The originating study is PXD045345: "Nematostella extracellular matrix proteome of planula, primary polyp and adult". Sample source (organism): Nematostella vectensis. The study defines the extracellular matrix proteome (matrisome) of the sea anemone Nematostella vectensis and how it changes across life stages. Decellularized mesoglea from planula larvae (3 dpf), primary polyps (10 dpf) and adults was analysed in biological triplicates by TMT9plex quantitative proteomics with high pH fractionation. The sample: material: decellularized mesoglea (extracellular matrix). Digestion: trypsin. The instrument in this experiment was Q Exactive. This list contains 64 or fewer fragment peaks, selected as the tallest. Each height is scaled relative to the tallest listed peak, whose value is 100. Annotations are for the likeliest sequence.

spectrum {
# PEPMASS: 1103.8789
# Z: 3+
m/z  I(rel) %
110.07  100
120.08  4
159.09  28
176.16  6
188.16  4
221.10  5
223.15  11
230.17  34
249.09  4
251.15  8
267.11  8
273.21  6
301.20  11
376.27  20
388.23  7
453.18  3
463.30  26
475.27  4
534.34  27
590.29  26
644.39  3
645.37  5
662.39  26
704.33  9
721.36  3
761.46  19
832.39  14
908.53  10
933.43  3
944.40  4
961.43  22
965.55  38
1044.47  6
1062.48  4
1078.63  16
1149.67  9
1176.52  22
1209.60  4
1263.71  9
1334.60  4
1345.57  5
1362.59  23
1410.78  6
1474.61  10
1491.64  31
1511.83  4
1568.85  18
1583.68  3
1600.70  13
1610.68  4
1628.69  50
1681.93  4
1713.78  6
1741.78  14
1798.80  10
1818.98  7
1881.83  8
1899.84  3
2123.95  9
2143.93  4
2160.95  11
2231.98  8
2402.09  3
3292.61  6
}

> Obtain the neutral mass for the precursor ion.
In daltons, 3308.615, from (m/z − 1.00728) × 3.

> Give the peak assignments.
H immonium (110.07), F immonium (120.08), W immonium (159.09), y2-H2O++ (223.15), cleaved tag (230.17), internal-EH-H2O (249.09), internal-HI (251.15), internal-EH (267.11), a1+ (273.21), b1+ (301.20), y1+ (376.27), b2+ (388.23), internal-WEH (453.18), y2+ (463.30), b3+ (475.27), y3+ (534.34), b4+ (590.29), y4-H2O+ (644.39), y4-NH3+ (645.37), y4+ (662.39), b5+ (704.33), y5+ (761.46), b6+ (832.39), y6+ (908.53), a7+ (933.43), b7-NH3+ (944.40), b7+ (961.43), y7+ (965.55), b8-H2O+ (1044.47), b8+ (1062.48), y8+ (1078.63), y9+ (1149.67), b9+ (1176.52), y10+ (1263.71), a10+ (1334.60), b10-NH3+ (1345.57), b10+ (1362.59), y11+ (1410.78), b11-NH3+ (1474.61), b11+ (1491.64), y12+ (1511.83), y13+ (1568.85), a12+ (1600.70), b12-H2O+ (1610.68), b12+ (1628.69), y14+ (1681.93), a13+ (1713.78), b13+ (1741.78), b14+ (1798.80), y15+ (1818.98), b15-H2O+ (1881.83), b15+ (1899.84), b17-NH3+ (2143.93), b17+ (2160.95), b18+ (2231.98), b20+ (2402.09)

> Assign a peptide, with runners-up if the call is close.
[TMT6plex]-ASSDNQETNWEHIGTFNALGFVQASK[TMT6plex] (confidence 99%)